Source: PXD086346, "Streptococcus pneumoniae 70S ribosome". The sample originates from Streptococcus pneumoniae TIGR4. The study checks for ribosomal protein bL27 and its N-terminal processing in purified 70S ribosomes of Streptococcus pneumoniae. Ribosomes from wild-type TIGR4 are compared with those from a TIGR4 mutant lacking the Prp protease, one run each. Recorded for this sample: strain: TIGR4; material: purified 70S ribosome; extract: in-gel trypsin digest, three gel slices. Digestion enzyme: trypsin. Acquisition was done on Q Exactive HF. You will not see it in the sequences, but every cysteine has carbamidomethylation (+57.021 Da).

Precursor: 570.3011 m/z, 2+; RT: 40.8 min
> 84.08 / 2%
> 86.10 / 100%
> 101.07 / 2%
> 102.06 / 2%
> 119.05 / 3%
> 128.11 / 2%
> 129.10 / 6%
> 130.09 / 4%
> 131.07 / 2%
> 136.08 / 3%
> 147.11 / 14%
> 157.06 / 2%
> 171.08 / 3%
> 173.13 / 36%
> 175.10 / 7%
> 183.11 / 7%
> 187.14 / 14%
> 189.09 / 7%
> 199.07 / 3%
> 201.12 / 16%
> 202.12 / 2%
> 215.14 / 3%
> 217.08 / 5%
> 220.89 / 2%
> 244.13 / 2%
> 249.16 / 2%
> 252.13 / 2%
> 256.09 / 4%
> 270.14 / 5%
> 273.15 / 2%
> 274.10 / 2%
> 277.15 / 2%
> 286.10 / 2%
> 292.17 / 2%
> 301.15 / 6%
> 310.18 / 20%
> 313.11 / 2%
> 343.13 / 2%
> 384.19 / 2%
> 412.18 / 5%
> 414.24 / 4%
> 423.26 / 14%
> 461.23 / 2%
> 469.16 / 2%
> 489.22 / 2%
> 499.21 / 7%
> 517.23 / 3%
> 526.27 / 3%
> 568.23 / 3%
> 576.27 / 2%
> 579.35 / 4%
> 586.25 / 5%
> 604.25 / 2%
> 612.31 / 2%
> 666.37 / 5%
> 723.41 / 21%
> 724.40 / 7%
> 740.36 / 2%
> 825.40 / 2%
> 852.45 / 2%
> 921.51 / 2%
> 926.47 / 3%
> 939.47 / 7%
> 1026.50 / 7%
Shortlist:
- ISSEGSGVIYK, probability 99%
Mods: none
Share of listed intensity explained: 70%
Protein match: Serine protease (SP_2239, A0A0H2US63)
Taxon: Streptococcus pneumoniae
Measured neutral mass: 1138.588 Da
Order not shown by the fragments: G7-V8, Y10-K11
Fragment matches: 84.08 is immonium K-NH3, 86.10 is immonium L/I, 102.06 is immonium E, 129.10 is y_1-H2O, 130.09 is y_1-NH3, 136.08 is immonium Y, 173.13 is a_2, 183.11 is b_2-H2O, 189.09 is int(SE-CO), 199.07 is int(SE-H2O), 201.12 is b_2, 217.08 is int(SE), 256.09 is int(SEG-H2O), 270.14 is b_3-H2O, 274.10 is int(SEG), 292.17 is y_2-H2O, 301.15 is int(GSGV), 310.18 is y_2, 423.26 is y_3, 461.23 is y_9-H2O^2, 579.35 is y_5, 666.37 is y_6, 723.41 is y_7, 852.45 is y_8, 939.47 is y_9, 1026.50 is y_10